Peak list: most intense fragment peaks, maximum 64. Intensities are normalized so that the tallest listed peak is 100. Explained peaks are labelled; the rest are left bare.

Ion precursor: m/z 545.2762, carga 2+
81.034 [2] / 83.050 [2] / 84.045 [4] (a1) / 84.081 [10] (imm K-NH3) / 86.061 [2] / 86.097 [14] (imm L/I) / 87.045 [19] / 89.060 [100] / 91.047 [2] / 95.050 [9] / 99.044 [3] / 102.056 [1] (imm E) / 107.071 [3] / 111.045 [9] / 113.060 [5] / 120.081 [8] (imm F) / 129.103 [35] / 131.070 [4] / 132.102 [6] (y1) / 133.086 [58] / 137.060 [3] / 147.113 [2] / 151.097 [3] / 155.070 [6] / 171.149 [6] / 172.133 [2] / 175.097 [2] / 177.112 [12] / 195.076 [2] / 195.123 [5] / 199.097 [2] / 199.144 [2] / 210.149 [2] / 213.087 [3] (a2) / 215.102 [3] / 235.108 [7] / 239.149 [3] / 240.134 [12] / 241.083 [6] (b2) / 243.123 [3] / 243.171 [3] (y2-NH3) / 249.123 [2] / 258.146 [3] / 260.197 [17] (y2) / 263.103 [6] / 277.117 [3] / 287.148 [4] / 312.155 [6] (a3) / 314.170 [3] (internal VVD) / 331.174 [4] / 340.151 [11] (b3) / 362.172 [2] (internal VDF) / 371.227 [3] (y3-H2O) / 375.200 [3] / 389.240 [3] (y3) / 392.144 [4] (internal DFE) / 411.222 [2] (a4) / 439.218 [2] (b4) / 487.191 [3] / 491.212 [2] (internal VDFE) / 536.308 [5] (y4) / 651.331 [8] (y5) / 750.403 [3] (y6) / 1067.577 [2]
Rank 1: (-17.03)-QEVVDFEKL, probability 0.99
Calculated mass: 1088.5390 Da
Precursor mass error: -1.0 ppm
Backbone bonds with an ion: 7 of 8
Protein's organism: Homo sapiens
Stretches of unproven order: Q1-E2

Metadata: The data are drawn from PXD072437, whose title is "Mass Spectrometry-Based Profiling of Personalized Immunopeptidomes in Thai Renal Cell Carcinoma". The sample is from Homo sapiens. Sample details: material: kidney tumour tissue; clinical group: renal cell carcinoma; extract: HLA class I immunopeptides (W6/32 immunoprecipitation); fraction: 4. These peptides were analyzed without prior protease digestion. The instrument in this experiment was Q Exactive HF.